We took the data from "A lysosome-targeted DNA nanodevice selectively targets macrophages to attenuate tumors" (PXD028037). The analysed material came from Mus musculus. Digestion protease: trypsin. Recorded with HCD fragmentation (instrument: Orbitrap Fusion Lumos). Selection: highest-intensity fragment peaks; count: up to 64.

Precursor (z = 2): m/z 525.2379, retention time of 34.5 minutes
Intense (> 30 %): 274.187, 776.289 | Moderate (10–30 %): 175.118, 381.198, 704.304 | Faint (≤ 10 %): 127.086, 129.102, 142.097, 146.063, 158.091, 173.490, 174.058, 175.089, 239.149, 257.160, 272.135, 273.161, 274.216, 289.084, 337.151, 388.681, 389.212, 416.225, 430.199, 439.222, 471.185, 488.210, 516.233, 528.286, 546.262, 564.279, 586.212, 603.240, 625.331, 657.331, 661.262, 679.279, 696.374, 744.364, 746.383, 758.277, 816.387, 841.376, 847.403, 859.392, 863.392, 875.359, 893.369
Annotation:
ion	m/z
y1	175.118
y2	274.187
y3	389.212
y4^2	273.161
y6^2	381.198
b1	174.058
b2	289.084
b5	661.262
b6	776.289
b7	875.359
y1-NH3	158.091
y2-NH3	257.160
y4-NH3	528.286
y5-NH3	657.331
y6-NH3	744.364
y7-NH3	859.392
y7-NH3^2	430.199
b6-H2O	758.277
a1	146.063
precursor-H2O^2	516.233
int(RD)	272.135
int(DSER)	488.210
Hits:
1. [+42.0106]-MDSERDVR (secure)
Monoisotopic mass: 1048.4608 Da; Cleavages seen: 6 of 7; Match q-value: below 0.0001; Source protein: UDP-N-acetylhexosamine pyrophosphorylase-like protein 1 (Uap1l1, Q3TW96); Position in protein: 1-8; Neutral mass: 1048.461 Da; Stretches of unproven order: S3-E4